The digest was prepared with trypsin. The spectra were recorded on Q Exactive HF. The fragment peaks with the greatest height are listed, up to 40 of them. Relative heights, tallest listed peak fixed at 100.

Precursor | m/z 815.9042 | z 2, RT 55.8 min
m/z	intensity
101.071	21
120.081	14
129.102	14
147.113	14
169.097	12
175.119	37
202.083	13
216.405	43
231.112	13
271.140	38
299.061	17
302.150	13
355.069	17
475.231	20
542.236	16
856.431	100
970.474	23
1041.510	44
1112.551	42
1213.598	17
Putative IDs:
- AAQFTAANPGQVC[+57.0215]PAK (99%)
Modifications: carbamidomethylation on C13
Calculated mass: 1629.7933 Da
Precursor error: +0.3 ppm
Matched intensity: 71%
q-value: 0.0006
Annotation: Q immonium (101.071) | F immonium (120.081) | y1-H2O (129.102) | y1 (147.113) | internal-PA (169.097) | b3 (271.140) | y4 (475.231) | internal-PGQVC[+57.0215] (542.236) | y8 (856.431) | y9 (970.474) | y10 (1041.510) | y11 (1112.551) | y12 (1213.598)